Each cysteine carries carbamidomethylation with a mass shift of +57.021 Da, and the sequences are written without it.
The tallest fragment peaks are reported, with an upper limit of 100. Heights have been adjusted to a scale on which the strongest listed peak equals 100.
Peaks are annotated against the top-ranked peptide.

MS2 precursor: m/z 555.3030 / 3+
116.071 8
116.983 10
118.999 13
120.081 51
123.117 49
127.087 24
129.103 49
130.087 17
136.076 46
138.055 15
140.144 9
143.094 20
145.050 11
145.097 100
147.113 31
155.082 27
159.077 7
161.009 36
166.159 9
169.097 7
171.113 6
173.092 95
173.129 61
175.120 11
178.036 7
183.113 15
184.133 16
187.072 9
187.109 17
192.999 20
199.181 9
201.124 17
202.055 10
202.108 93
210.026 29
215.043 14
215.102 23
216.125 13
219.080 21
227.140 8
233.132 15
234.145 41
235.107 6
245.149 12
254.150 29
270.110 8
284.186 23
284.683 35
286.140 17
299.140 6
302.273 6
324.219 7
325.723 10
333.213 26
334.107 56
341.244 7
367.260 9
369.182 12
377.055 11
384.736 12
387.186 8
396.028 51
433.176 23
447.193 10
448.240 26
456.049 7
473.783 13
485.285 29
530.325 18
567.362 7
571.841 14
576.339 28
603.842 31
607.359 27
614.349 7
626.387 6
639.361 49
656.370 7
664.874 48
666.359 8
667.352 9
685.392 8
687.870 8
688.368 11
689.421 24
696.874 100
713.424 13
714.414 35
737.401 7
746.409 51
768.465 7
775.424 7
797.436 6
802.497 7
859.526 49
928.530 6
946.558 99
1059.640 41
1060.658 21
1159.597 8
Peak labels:
y1	147.113
y2	234.145
y3	333.213
y4	448.240
y5	576.339
y6	689.421
y7	802.497
y8	859.526
y9	946.558
y9(2+)	473.783
y10	1059.640
y10(2+)	530.325
y11(2+)	603.842
y12(2+)	639.361
y13(2+)	696.874
y14(2+)	746.409
b2	173.092
b4	387.186
y1-H2O	129.103
y1-NH3	130.087
y11-CH4SO(2+)	571.841
y12-CH4SO(2+)	607.359
y13-CH4SO(2+)	664.874
y13-H2O(2+)	687.870
y13-NH3(2+)	688.368
y14-CH4SO(2+)	714.414
y14-H2O(2+)	737.401
b2-H2O	155.082
b3-H2O	254.150
a2	145.097
int. DA-CO	159.077
int. VS-H2O	169.097
int. GL	171.113
int. TV-CO	173.129
int. TV-H2O	183.113
int. DA	187.072
int. VS	187.109
int. TV	201.124
int. VD	215.102
int. AM[+15.9949]	219.080
int. VDA	286.140
int. DAM[+15.9949]	334.107
int. VDAM[+15.9949]	433.176
int. DAM[+15.9949]I	447.193
Peptide matches: {"ATVDAM[+15.9949]ISGLLKDVSK": 0.99}
Elemental formula: C71H126N18O25S; Precursor mass error: +0.6 ppm; Explained intensity: 60%; Backbone bonds with an ion: 14 of 15; Protein: Uncharacterized protein (Esi_0245_0008, D7FT52); Residues: 126-141; Organism: Ectocarpus siliculosus; Measured neutral mass: 1662.887 Da; Order taken from the database: A1-T2

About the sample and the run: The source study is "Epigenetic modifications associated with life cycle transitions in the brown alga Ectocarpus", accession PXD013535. Source organism: Ectocarpus siliculosus. Protein digestion was performed with trypsin. Mass spectrometer Q Exactive HF-X, fragmentation HCD.